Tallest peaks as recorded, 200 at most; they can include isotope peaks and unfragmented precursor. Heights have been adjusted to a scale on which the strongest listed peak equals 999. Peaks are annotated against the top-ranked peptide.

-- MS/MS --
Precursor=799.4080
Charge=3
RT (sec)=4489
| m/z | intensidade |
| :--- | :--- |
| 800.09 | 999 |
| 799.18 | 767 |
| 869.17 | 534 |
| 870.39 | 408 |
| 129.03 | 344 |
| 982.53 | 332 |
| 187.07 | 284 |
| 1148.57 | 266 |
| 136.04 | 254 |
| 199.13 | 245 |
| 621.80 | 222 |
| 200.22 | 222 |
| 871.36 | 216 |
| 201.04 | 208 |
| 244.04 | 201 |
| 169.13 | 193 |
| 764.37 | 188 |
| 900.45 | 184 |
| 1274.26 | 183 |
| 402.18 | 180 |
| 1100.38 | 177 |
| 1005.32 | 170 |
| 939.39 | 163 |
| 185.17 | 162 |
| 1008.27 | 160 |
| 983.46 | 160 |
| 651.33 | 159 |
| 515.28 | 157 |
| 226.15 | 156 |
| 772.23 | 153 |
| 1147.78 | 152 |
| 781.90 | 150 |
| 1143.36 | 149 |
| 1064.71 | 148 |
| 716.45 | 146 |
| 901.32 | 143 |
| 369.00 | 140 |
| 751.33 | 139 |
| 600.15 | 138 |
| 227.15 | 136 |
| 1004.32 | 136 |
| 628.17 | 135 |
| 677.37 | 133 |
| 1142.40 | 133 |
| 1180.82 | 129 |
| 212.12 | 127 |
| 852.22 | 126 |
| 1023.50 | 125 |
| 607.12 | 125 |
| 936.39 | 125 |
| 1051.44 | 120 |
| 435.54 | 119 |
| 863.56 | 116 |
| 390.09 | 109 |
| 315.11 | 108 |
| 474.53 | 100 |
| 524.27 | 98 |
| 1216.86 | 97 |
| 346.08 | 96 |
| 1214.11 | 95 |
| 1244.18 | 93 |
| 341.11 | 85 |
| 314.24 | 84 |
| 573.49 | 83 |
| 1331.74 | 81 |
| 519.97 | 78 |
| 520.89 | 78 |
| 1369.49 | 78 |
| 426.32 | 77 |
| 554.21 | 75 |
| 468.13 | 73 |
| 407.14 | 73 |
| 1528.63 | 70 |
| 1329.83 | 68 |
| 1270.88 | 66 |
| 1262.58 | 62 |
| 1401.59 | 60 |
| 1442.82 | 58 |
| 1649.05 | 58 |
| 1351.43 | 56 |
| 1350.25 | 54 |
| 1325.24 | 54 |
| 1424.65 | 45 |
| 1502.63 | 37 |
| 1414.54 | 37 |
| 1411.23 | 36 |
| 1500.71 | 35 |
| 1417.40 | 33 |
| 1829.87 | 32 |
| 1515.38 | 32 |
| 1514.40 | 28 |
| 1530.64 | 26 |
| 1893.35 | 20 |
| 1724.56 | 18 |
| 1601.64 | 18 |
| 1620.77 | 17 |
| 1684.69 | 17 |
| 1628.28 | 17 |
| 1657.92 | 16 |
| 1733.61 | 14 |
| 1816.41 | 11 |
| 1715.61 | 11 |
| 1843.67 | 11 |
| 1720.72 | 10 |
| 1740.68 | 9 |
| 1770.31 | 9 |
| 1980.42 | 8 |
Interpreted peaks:
* 369.00 = b4-H2O+
* 524.27 = y4+
* 651.33 = b12++
* 764.37 = b14++
* 772.23 = y6+
* 869.17 = y7+
* 900.45 = b8+
* 982.53 = y8+
* 983.46 = y8+ iso1
* 1005.32 = y17++
* 1142.40 = y20++
* 1143.36 = b10+
* 1414.54 = b13+
Call: LSDAEREVKDSAILPFTFSDR
Certainty: 0.98
Modifications: none | Chemical formula: C105H166N28O36 | Precursor mass error: +0.1 ppm | Cleavages seen: 9 of 20 | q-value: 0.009 | Organism: Xenopus laevis | Stretches of unproven order: S2-A4, E5-V8, K9-D10, S11-A12, F16-T17, F18-R21

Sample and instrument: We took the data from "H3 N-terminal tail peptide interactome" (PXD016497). Taxonomy: Xenopus laevis. The study asks why the histone variant H3.3, and in particular its serine 31, is required for Xenopus gastrulation. Biotinylated H3.3 N-terminal tail peptides (wild type, S31A, phospho-mimic S31D) were used as baits in pull-downs from interphase or mitotic Xenopus egg extracts to identify proteins attracted or repelled by the S31 change. Recorded for this sample: material: egg extract; extract: biotinylated H3.3 N-terminal tail peptide pull-down, streptavidin beads. Cleavage enzyme: trypsin. Acquired on Orbitrap Fusion with HCD. Low-resolution MS/MS; allow 0.5 m/z on fragment masses.